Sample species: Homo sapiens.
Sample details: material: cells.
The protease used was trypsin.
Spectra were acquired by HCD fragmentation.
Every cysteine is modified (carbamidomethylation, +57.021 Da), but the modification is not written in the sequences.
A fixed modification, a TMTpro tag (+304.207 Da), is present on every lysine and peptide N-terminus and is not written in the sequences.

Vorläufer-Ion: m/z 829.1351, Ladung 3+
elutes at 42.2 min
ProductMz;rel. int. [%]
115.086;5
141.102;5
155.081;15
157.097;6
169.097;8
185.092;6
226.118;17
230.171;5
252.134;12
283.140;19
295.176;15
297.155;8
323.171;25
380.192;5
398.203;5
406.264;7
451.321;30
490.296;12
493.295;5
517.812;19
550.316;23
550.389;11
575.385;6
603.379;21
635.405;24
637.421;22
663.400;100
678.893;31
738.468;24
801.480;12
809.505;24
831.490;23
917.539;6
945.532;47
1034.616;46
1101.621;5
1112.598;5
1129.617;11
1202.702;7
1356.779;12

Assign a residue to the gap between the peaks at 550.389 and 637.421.
The interval measures 87.032 and matches serine (S), residue mass 87.032.

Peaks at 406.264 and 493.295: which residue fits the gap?
The residue matching the gap of 87.031 is serine (S), residue mass 87.032.

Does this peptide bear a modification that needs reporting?
No modifications to list.

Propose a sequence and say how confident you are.
TSGLPANPSPGPAPQATSVK
Assignment confidence: 0.99

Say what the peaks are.
141.102 = internal PA-CO, 155.081 = internal PG, 157.097 = internal PS-CO, 169.097 = internal PA, 185.092 = internal PS, 226.118 = internal PQ, 252.134 = internal PGP, 283.140 = internal PAN, 297.155 = internal APQ, 323.171 = internal PGPA, 380.192 = internal PANP, 398.203 = internal PQAT, 406.264 = b1, 451.321 = y1, 493.295 = b2, 517.812 = y7++, 550.316 = b3, 550.389 = y2, 635.405 = a4, 637.421 = y3, 663.400 = b4, 678.893 = y11++, 738.468 = y4, 809.505 = y5, 831.490 = b6, 917.539 = a7, 945.532 = b7, 1034.616 = y7, 1101.621 = a9, 1112.598 = b9-NH3, 1129.617 = b9, 1202.702 = y9, 1356.779 = y11

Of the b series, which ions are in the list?
b1, b2, b3, b4, b6, b7 and b9.

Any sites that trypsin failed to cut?
No.

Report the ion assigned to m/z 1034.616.
It is y7 at m/z 1034.616: the last 7 residues (PQATSVK), charge 1+.

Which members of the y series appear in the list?
y1, y2, y3, y4, y5, y7, y9 and y11.